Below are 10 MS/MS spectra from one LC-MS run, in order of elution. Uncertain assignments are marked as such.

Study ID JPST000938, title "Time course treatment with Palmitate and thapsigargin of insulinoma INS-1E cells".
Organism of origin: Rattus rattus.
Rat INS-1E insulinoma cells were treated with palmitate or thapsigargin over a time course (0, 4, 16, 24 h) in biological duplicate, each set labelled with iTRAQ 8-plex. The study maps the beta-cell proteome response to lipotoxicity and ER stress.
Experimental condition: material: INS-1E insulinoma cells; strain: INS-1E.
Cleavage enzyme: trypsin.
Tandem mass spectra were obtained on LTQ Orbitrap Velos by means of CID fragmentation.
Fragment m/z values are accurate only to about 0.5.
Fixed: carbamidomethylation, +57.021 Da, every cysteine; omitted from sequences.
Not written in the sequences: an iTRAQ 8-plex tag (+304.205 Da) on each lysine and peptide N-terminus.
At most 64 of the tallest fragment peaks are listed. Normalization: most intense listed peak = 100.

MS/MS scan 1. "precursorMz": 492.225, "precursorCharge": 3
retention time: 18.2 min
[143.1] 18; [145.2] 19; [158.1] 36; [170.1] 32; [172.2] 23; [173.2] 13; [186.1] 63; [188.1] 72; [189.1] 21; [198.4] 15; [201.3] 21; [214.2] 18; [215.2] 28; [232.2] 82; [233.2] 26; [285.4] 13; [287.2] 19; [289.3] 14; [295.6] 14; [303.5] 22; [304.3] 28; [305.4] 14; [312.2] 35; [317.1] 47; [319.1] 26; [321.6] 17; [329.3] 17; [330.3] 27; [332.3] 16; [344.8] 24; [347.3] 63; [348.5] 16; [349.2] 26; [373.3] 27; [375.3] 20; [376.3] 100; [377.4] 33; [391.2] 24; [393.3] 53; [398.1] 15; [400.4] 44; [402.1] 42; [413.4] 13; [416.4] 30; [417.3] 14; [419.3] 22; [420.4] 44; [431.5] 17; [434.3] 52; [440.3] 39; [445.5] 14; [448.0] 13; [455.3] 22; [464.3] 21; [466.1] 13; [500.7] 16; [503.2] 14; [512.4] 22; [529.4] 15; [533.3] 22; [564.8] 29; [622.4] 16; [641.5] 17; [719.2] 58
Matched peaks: none made
Assignment: unidentified

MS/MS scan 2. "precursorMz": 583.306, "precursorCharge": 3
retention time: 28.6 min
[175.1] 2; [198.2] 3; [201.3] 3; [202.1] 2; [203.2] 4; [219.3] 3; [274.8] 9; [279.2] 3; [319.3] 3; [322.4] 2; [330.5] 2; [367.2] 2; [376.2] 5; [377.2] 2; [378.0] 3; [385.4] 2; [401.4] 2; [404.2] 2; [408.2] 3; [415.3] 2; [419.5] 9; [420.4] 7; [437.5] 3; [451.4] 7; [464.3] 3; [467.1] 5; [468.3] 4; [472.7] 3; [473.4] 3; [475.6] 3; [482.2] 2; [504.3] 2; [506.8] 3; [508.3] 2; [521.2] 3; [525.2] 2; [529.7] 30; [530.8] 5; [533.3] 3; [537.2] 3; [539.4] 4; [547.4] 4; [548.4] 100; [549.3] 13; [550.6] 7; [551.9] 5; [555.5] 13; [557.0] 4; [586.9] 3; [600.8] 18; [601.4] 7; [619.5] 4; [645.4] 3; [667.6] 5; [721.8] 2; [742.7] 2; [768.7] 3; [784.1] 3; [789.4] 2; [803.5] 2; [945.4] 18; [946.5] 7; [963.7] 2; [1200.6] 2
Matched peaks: 451.4 = y1+, 548.4 = y2+, 274.8 = y2++, 619.5 = y3+, 803.5 = y5+, 945.4 = b6+, 529.7 = b7++, 1200.6 = b9+, 600.8 = b9++, 508.3 = y7-H3PO4++, 415.3 = b2-H2O+, 551.9 = b9-H3PO4++, 549.3 = y2+ isotope, 946.5 = b6+ isotope
Assignment: AGSDT(ph)ELAAPK
Estimated probability: 80%
Other contenders: AGS(ph)DTELAAPK 10%
Same sequence; the site is what is uncertain.

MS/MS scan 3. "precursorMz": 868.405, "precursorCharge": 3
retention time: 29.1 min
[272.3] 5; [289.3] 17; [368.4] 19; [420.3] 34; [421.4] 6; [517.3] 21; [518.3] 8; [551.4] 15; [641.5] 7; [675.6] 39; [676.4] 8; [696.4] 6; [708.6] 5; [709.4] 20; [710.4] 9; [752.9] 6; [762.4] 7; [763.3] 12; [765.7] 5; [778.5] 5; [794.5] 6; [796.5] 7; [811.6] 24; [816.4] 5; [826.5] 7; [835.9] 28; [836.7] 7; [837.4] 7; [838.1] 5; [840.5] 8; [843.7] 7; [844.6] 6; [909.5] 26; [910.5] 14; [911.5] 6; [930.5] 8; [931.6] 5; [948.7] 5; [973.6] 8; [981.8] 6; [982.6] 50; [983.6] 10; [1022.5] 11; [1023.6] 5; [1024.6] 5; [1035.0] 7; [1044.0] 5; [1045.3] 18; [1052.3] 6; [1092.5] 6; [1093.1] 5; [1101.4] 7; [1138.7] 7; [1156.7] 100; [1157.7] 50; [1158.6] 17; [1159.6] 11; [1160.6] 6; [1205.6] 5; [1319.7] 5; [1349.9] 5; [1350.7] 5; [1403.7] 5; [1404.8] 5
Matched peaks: 517.3 = y5+, 843.7 = y8+, 1156.7 = y11+, 811.6 = y15++, 709.4 = b4+, 796.5 = b5+, 982.6 = b7+, 816.4 = b13++, 826.5 = y8-NH3+, 1138.7 = y11-H2O+, 1319.7 = y12-H2O+, 762.4 = y15-H3PO4++, 778.5 = b5-H2O+, 1022.5 = b8-NH3+, 675.6 = b11-H3PO4++, 1035.0 = b17-H2O++, 420.3 = y4+ or b1+, 835.9 = precursor-H3PO4+++, 518.3 = y5+ isotope, 710.4 = b4+ isotope, 983.6 = b7+ isotope, 1023.6 = b8-NH3+ isotope, 1157.7 = y11+ isotope
Assignment: DSSDSADGRAT(ph)PSENLVPSSAR
Estimated probability: 70%
Other contenders: none close

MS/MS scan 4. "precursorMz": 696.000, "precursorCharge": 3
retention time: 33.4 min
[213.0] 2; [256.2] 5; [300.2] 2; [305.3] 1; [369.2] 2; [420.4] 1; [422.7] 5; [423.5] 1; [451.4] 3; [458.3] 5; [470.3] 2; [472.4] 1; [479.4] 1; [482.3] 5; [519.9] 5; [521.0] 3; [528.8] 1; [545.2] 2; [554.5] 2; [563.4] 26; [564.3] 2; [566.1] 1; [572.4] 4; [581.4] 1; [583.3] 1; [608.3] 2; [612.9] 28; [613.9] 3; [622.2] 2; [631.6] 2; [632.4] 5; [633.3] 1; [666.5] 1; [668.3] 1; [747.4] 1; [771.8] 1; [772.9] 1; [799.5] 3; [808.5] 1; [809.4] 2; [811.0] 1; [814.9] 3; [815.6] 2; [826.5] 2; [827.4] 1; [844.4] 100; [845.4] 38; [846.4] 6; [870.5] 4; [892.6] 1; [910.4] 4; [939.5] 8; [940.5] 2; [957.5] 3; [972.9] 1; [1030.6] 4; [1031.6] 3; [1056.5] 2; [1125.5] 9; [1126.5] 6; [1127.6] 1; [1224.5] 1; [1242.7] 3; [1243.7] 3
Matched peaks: 458.3 = y4+, 632.4 = y6+, 844.4 = y8+, 422.7 = y8++, 1030.6 = y10+, 799.5 = b4+, 870.5 = b5+, 957.5 = b6+, 1056.5 = b7+, 572.4 = b8++, 1242.7 = b9+, 814.9 = b13++, 826.5 = y8-H2O+, 939.5 = b6-H2O+, 1125.5 = b8-H2O+, 563.4 = b8-H2O++, 612.9 = b9-H2O++, 633.3 = y6+ isotope, 827.4 = y8-H2O+ isotope, 845.4 = y8+ isotope, 940.5 = b6-H2O+ isotope, 1031.6 = y10+ isotope, 1126.5 = b8-H2O+ isotope, 1243.7 = b9+ isotope
Assignment: TDYN(deam)ASVSVPDSSGPER
Estimated probability: 95%
Other contenders: none close
Elemental formula: C80[13C]7H136N23[15N]O35

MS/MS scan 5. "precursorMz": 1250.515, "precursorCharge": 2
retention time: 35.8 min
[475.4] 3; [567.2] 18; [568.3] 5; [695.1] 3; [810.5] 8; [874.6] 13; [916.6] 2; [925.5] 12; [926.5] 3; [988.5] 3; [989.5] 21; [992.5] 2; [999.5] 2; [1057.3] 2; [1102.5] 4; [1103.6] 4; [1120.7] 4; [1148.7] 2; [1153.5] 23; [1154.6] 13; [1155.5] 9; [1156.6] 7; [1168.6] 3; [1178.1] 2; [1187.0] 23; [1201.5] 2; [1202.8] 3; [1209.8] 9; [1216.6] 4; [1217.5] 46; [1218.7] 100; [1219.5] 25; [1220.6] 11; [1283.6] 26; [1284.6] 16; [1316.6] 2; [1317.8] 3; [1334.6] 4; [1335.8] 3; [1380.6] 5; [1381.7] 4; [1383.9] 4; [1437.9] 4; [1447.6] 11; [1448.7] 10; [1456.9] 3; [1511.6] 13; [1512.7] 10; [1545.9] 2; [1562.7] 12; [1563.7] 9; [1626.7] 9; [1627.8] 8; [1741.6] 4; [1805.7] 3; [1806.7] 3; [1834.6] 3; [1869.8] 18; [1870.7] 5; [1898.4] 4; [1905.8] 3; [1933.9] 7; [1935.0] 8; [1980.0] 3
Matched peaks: 567.2 = y5+, 1283.6 = y11+, 1511.6 = y13+, 1626.7 = y14+, 1741.6 = y15+, 874.6 = b5+, 989.5 = b6+, 1217.5 = b8+, 1437.9 = b10+, 1933.9 = b14+, 1905.8 = a14+, 1284.6 = y11+ isotope, 1512.7 = y13+ isotope, 1627.8 = y14+ isotope, 1935.0 = b14+ isotope
Assignment: SM(ox)GYDDLDYGMM(diox)SDYGTAR
Estimated probability: 20%
Other contenders: SM(ox)GYDDLDYGM(diox)MSDYGTAR 20%
Same sequence; the site is what is uncertain.

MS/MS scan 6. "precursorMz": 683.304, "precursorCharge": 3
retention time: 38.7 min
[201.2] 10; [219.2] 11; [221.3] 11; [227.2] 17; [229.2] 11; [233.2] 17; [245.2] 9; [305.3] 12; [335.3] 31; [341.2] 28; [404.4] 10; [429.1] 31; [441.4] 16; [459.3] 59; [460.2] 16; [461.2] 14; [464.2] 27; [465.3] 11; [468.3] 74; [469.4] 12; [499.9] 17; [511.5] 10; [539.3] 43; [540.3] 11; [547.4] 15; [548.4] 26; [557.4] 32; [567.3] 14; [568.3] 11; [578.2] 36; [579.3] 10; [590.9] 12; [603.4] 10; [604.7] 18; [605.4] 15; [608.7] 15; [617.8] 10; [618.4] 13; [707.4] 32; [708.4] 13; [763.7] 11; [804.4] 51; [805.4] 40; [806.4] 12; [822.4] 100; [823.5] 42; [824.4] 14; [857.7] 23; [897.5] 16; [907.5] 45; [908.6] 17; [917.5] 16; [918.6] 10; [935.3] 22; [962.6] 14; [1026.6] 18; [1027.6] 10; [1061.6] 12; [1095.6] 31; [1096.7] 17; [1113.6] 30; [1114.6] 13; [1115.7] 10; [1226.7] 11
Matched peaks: 335.3 = y2+, 464.2 = y3+, 578.2 = y4+, 707.4 = y5+, 822.4 = y6+, 935.3 = y7+, 539.3 = b2+, 897.5 = b5+, 1113.6 = b7+, 557.4 = b7++, 1226.7 = b8+, 857.7 = b12++, 1026.6 = b6-H2O+, 548.4 = b7-H2O++, 468.3 = b1+ or y7++, 465.3 = y3+ isotope, 540.3 = b2+ isotope, 579.3 = y4+ isotope, 708.4 = y5+ isotope, 823.5 = y6+ isotope, 1027.6 = b6-H2O+ isotope, 1114.6 = b7+ isotope
Assignment: YAQDDFS(-h2o)LDENECR
Estimated probability: 30%
Other contenders: YAQDD(-h2o)FSLDENECR 25%; YAQD(-h2o)DFSLDENECR 25%
Same sequence; the site is what is uncertain.

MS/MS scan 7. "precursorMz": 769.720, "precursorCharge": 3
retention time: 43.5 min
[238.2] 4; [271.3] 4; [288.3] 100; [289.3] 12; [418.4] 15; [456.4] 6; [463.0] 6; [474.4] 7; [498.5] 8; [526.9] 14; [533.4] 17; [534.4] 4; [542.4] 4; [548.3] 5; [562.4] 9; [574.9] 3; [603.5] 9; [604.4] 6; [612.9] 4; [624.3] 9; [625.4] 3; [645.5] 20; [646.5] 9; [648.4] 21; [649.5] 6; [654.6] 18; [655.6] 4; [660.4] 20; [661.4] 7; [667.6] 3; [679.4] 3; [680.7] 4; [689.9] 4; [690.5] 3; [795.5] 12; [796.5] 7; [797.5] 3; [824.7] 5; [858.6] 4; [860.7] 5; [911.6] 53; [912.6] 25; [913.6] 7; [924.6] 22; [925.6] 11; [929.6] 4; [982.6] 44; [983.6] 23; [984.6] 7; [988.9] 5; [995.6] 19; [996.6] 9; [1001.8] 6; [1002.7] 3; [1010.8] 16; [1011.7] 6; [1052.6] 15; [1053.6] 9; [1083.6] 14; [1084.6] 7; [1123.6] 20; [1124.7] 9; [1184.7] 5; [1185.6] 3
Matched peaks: none made
Assignment: unidentified

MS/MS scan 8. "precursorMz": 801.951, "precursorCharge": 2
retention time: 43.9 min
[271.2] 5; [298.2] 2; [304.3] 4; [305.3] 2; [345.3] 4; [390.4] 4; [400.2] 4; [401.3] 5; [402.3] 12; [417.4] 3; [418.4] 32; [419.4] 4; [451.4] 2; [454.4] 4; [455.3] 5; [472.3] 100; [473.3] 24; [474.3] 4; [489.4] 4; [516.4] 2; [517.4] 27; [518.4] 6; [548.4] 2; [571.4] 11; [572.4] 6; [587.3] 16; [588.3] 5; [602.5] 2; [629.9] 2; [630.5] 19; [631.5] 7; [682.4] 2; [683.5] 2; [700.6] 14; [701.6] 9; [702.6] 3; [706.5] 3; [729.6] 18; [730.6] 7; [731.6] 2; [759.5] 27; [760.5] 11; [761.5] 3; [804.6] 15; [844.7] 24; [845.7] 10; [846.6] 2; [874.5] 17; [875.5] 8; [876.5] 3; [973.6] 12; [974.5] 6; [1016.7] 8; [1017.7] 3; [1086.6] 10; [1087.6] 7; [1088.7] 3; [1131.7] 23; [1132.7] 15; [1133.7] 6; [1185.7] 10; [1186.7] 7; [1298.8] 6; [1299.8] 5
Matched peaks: 472.3 = y4+, 587.3 = y5+, 759.5 = y7+, 874.5 = y8+, 973.6 = y9+, 1086.6 = y10+, 1185.7 = y11+, 418.4 = b1+, 517.4 = b2+, 630.5 = b3+, 729.6 = b4+, 844.7 = b5+, 1016.7 = b7+, 1131.7 = b8+, 454.4 = y4-H2O+, 455.3 = y4-NH3+, 390.4 = a1+, 489.4 = a2+, 602.5 = a3+, 419.4 = b1+ isotope, 473.3 = y4+ isotope, 518.4 = b2+ isotope, 588.3 = y5+ isotope, 631.5 = b3+ isotope, 730.6 = b4+ isotope, 760.5 = y7+ isotope, 845.7 = b5+ isotope, 875.5 = y8+ isotope, 974.5 = y9+ isotope, 1017.7 = b7+ isotope, 1087.6 = y10+ isotope, 1132.7 = b8+ isotope, 1186.7 = y11+ isotope
Assignment: LVIVN(deam)GDDPLSR
Estimated probability: 99%
Other contenders: none close
Elemental formula: C63[13C]7H119N18[15N]O23

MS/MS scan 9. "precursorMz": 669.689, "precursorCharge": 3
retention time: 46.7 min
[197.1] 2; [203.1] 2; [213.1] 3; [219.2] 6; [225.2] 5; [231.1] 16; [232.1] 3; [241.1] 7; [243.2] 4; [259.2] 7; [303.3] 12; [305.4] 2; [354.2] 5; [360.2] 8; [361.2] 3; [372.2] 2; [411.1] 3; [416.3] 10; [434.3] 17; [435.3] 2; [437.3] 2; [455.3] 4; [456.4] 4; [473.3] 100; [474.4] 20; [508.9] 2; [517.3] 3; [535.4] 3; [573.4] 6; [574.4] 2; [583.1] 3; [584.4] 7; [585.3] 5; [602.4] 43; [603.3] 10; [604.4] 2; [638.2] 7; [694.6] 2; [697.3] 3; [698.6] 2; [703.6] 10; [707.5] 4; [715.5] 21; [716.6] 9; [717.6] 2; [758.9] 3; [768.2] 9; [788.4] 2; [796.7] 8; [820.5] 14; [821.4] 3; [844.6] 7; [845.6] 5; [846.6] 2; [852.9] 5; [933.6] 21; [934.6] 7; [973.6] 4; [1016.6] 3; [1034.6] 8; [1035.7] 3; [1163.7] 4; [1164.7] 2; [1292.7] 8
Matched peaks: 303.3 = y2+, 416.3 = y3+, 473.3 = y4+, 602.4 = y5+, 715.5 = y6+, 844.6 = y7+, 973.6 = y8+, 434.3 = b1+, 535.4 = b2+, 707.5 = b4+, 820.5 = b5+, 933.6 = b6+, 1034.6 = b7+, 1163.7 = b8+, 1292.7 = b9+, 703.6 = b10++, 768.2 = b11++, 796.7 = b12++, 455.3 = y4-H2O+, 584.4 = y5-H2O+, 517.3 = b2-H2O+, 1016.6 = b7-H2O+, 508.9 = b7-H2O++, 573.4 = b8-H2O++, 758.9 = b11-H2O++, 435.3 = b1+ isotope, 474.4 = y4+ isotope, 603.3 = y5+ isotope, 716.6 = y6+ isotope, 821.4 = b5+ isotope, 845.6 = y7+ isotope, 934.6 = b6+ isotope, 1035.7 = b7+ isotope, 1164.7 = b8+ isotope
Assignment: ETN(deam)GLLTEELEGLQR
Estimated probability: 95%
Other contenders: none close
Elemental formula: C78[13C]7H143N22[15N]O32

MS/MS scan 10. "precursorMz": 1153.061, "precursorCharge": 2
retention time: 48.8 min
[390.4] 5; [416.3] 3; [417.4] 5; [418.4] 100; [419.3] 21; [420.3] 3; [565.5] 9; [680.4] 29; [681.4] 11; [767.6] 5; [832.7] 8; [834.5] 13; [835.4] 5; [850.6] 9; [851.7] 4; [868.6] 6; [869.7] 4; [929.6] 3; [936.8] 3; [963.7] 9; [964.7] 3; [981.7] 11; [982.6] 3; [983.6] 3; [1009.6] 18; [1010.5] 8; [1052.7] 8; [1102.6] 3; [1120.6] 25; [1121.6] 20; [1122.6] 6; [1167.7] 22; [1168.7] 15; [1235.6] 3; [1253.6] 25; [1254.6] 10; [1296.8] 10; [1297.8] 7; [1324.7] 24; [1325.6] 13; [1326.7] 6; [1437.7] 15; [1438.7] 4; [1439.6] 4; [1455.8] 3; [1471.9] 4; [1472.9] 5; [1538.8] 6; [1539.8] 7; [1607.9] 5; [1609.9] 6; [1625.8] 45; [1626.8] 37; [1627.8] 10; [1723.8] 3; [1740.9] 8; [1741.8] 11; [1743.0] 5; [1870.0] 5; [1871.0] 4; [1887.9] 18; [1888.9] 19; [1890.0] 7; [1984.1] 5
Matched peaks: none made
Assignment: no peptide assigned